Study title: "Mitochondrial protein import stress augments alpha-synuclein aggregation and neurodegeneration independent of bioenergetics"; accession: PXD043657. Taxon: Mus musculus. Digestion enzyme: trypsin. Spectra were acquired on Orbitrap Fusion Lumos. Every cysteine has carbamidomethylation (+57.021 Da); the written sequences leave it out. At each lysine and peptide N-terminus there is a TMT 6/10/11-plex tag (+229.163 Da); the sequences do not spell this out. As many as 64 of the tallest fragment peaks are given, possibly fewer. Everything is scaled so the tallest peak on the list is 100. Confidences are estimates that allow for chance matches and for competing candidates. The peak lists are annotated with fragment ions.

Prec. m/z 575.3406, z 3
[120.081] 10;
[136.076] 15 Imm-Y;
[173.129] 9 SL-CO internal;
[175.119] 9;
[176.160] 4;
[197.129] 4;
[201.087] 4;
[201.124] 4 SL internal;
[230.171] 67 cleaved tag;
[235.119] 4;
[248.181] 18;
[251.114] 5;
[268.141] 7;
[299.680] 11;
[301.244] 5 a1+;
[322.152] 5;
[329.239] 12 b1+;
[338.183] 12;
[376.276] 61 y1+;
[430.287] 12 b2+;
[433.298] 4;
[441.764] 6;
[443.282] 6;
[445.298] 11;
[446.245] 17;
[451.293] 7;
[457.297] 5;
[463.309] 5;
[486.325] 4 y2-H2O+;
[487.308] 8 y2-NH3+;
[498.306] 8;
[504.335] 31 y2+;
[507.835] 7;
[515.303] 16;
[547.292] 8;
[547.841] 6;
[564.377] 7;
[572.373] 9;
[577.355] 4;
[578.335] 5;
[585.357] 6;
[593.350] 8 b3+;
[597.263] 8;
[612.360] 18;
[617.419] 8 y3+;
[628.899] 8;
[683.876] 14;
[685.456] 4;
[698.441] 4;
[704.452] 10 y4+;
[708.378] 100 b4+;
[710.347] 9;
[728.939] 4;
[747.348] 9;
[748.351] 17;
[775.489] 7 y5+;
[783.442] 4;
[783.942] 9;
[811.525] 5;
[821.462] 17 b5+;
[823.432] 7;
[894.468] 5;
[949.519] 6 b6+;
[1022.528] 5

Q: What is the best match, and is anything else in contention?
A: VTYDIQASLQK
Confidence: 99%

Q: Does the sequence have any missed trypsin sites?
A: Missed cleavages: none.

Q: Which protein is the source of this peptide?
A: AP-3 complex subunit delta-1 (Ap3d1, O54774), residues 979 to 989.